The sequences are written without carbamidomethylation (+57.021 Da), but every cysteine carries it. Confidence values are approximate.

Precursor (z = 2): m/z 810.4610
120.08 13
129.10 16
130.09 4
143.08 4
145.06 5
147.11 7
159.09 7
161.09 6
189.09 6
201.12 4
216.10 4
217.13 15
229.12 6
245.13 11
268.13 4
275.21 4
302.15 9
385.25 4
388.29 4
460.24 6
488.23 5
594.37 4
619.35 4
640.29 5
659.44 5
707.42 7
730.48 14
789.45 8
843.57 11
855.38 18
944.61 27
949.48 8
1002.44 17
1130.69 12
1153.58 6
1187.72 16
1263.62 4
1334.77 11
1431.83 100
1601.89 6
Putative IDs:
* STPFGWTIATGILKK | 0.99
Mods: none
Chemical formula: C77H122N18O20
Precursor error: -0.5 ppm
Bonds covered: 11 of 14
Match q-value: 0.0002
Taxon: Nematostella vectensis
Ion assignments: 1431.83: y13, 944.61: y9, 1187.72: y11, 129.10: y1-H2O, 217.13: int PF-CO, 730.48: y7, 120.08: imm F, 1130.69: y10, 1334.77: y12, 245.13: int PF, 843.57: y8, 302.15: int PFG, 147.11: y1, 707.42: y13-H2O++, 159.09: imm W, 189.09: b2, 161.09: a2, 659.44: y6, 488.23: int PFGW, 275.21: y2, 388.29: y3, 268.13: b3-H2O, 130.09: y1-NH3

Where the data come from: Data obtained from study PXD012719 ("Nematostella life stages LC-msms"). Organism(s): Nematostella vectensis. Protease used: trypsin. Acquired on Q Exactive. Note that fragments of known charge are reported as if singly charged.